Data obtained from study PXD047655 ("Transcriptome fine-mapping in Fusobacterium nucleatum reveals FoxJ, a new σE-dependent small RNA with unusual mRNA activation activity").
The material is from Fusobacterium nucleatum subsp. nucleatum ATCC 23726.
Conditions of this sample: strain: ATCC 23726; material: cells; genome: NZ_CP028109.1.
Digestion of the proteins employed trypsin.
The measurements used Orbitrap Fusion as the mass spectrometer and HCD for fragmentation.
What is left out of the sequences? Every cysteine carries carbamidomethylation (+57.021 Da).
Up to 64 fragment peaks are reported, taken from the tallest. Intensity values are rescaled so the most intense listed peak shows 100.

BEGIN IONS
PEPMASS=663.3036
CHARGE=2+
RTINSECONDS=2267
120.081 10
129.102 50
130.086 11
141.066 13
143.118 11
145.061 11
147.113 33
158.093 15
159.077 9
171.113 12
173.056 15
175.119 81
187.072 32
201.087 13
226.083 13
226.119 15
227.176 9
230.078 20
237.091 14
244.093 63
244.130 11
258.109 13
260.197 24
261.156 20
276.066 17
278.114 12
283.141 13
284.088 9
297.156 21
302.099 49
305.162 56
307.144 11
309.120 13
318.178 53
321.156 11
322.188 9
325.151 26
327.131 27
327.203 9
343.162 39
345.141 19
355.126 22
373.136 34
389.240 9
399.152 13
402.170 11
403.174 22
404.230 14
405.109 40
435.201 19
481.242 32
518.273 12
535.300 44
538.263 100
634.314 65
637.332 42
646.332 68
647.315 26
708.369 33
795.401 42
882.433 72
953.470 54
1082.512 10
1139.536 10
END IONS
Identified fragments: {"129.102": "y1-H2O", "130.086": "y1-NH3", "143.118": "internal-AV-CO", "145.061": "internal-N[+0.9840]G-CO", "147.113": "y1", "159.077": "a2", "171.113": "internal-AV", "173.056": "internal-N[+0.9840]G", "187.072": "b2", "201.087": "internal-EA", "226.083": "b3-H2O", "244.093": "b3", "244.130": "y2-NH3", "258.109": "internal-GEA", "261.156": "y2", "278.114": "internal-GYG", "284.088": "internal-N[+0.9840]GE-H2O", "302.099": "internal-N[+0.9840]GE", "318.178": "y3", "345.141": "a4", "355.126": "b4-H2O", "373.136": "b4", "481.242": "y4", "538.263": "y5", "637.332": "y6", "708.369": "y7", "795.401": "y8", "882.433": "y9", "953.470": "y10", "1082.512": "y11", "1139.536": "y12"}
Putative peptide: AN[+0.9840]GEASSAVGYGNK
Certainty: 98%
Elemental formula: C54H84N16O23
Backbone bonds with an ion: 12 of 13
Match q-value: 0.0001
Protein: Hep/Hag repeat protein (HMPREF0397_2100, D5RFW5)
Taxon: Fusobacterium nucleatum
Order not shown by the fragments: A1-N2